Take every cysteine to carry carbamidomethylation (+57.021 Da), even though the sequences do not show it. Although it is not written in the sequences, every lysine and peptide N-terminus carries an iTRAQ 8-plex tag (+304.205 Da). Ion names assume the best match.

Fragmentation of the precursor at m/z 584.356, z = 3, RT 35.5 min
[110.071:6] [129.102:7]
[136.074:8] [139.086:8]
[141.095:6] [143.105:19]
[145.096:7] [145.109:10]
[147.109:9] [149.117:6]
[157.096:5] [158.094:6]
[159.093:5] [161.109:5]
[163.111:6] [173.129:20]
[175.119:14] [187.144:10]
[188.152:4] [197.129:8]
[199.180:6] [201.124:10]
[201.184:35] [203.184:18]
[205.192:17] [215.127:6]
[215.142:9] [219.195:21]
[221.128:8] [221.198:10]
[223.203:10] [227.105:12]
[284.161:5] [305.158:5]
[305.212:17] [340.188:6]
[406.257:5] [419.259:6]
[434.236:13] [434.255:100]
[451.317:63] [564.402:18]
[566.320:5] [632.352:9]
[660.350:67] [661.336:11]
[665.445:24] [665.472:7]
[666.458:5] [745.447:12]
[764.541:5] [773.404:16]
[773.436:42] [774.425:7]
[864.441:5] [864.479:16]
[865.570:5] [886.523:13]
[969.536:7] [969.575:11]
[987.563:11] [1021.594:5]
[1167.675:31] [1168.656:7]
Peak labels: {"451.32": "y1 +K", "564.40": "y2 +L", "665.45": "y3 +T", "865.57": "y5 +TV", "434.26": "b1 +E", "660.35": "b3 +PE", "773.44": "b4 +I", "886.52": "b5 +I", "987.56": "b6 +T", "406.26": "a1", "632.35": "a3", "173.13": "internal TV-CO", "201.12": "internal TV", "340.19": "internal PEI", "305.21": "intact tag"}
Assignment: EPEIITVTLK - 90%
Molecular formula: C66[13C]14H139N17[15N]2O23; Calculated mass: 1750.0702 Da; Measured neutral mass: 1750.046 Da; Order taken from the database: P2-E3

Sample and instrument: Species sampled: Felis catus. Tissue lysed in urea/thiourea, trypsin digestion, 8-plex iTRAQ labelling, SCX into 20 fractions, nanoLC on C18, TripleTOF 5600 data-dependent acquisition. The sample: time: 7 days post-infection. Proteolysis was carried out with trypsin. The instrument used was TripleTOF 5600.